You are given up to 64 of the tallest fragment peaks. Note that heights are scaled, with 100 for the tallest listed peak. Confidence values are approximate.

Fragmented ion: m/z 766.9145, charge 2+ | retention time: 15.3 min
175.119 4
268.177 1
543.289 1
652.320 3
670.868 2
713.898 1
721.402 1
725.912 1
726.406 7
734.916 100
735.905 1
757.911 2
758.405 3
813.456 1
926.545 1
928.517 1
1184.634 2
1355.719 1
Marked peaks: 734.916 [precursor-CH4SO^2] | 175.119 [y1] | 758.405 [precursor-NH3^2] | 1184.634 [y11-CH4SO] | 757.911 [precursor-H2O^2] | 926.545 [y9-CH4SO] | 268.177 [b2-NH3] | 543.289 [b4] | 813.456 [y8-CH4SO]
Matches: {"KREELSNVLAAM(ox)R": "60%"}

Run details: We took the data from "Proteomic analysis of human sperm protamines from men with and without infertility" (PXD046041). This sample is of Homo sapiens origin. Conditions of this sample: material: sperm; extract: acid-extracted protamines, gel bands of protamine 1 and 2. Proteins were subjected to digestion with trypsin. The instrument used was Orbitrap Fusion Lumos.